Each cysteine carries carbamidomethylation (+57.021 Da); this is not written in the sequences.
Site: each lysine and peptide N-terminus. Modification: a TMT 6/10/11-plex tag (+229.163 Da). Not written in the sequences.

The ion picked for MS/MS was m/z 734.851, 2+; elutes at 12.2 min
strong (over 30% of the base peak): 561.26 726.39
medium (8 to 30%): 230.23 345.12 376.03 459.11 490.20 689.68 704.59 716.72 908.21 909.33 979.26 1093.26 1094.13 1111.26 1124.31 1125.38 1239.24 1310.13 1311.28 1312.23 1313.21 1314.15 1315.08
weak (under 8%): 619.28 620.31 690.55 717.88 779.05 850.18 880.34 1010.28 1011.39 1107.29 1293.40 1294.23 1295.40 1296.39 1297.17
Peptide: DNCCEANK (high, 99%)
Formula: C52[13C]8H99N15[15N]2O21S2
Intensity explained: 37%
Cleavages seen: 7 of 7
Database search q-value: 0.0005
Protein: Isoform Short of Neural cell adhesion molecule 2 (Ncam2, O35136-2)
Organism: Mus musculus
Observed mass: 1467.687 Da
Order taken from the database: none
Labelled peaks: 345.12 -> b1; 376.03 -> y1; 459.11 -> b2; 490.20 -> y2; 561.26 -> y3; 619.28 -> b3; 779.05 -> b4; 850.18 -> y5; 880.34 -> a5; 908.21 -> b5; 909.33 -> b5 13C; 979.26 -> b6; 1010.28 -> y6; 1011.39 -> y6 13C; 1093.26 -> b7; 1107.29 -> y7-17; 1124.31 -> y7; 1125.38 -> y7 13C

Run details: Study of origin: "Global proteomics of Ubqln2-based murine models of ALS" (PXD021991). The study covers Homo sapiens and Mus musculus. Experimental condition: material: hippocampus; tmt channels: Ubqln2 knockout and wild type littermates mixed; method: TMT10-plex SPS-MS3, Orbitrap Fusion; fraction: 6. enzyme=trypsin. Fragmentation: CID. Fragment m/z values are accurate only to about 0.5.